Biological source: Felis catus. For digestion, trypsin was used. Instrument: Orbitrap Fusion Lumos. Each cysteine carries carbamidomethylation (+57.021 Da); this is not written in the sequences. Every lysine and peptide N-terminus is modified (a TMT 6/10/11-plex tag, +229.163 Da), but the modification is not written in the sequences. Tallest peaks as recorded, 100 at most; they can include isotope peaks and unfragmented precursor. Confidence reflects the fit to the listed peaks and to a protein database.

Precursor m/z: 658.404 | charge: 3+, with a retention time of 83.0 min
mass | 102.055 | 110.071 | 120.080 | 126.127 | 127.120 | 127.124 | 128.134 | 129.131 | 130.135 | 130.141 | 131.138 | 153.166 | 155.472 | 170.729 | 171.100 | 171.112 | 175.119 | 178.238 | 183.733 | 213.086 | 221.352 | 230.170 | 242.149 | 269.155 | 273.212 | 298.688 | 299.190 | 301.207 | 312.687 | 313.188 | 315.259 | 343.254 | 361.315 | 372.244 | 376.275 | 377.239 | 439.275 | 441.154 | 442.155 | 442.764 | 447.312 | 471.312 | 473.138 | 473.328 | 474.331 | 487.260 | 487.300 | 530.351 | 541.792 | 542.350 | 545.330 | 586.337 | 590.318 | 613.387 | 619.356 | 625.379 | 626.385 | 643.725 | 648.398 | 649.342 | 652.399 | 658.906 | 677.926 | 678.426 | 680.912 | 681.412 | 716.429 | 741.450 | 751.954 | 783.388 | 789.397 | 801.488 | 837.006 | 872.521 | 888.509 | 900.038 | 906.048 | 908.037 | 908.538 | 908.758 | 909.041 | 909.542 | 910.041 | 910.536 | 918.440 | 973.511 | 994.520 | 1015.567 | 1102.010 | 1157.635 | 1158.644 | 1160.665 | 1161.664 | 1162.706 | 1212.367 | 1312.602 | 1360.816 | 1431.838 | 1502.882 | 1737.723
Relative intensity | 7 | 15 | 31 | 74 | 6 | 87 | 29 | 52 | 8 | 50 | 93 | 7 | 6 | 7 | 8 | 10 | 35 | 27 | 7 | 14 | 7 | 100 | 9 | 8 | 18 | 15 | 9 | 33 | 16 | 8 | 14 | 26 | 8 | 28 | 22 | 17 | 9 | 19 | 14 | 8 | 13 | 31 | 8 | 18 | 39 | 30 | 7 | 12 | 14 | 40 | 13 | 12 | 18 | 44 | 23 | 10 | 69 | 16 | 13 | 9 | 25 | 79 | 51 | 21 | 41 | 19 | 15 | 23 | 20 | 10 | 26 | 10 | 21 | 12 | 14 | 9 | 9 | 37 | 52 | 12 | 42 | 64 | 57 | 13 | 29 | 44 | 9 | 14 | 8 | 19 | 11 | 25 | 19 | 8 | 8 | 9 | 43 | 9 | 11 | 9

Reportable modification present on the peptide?
None to report.

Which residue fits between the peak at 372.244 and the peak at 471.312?
The peaks are 99.068 apart, matching valine (V) with residue mass 99.068.

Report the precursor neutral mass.
Neutral mass: 1972.190 Da; formula: (m/z − 1.00728) × 3.

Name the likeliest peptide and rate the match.
AAVAAPTSVKPIFSR (99%)

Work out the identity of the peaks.
120.08: imm F, 126.13: reporter ion, 127.12: reporter ion, 127.12: reporter ion, 128.13: reporter ion, 129.13: reporter ion, 130.14: reporter ion, 130.14: reporter ion, 131.14: reporter ion, 175.12: y(1)+, 230.17: intact tag, 242.15: AVA internal, 273.21: a(1)+, 301.21: b(1)+, 313.19: AVAA internal, 372.24: b(2)+, 471.31: b(3)+, 542.35: b(4)+, 613.39: b(5)+, 619.36: y(5)+, 652.40: parent-H2O+++, 677.93: b(10)++, 678.43: b(10)++ 13C, 680.91: y(10)++, 681.41: y(10)++ 13C, 716.43: y(11)++, 751.95: y(12)++, 801.49: y(13)++, 837.01: y(14)++, 900.04: b(14)++, 1162.71: y(8)+, 1360.82: y(10)+, 1502.88: y(12)+

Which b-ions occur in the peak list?
b1, b2, b3, b4, b5, b10 and b14.

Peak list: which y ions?
y1, y5, y8, y10, y11, y12, y13 and y14.

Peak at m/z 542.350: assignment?
m/z 542.350, ion b(4)+, the first 4 residues (AAVA), charge 1+.

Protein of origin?
NADH dehydrogenase [ubiquinone] 1 alpha subcomplex subunit 6 (NDUFA6, A0ABI7ZHZ0), residues 9 to 23.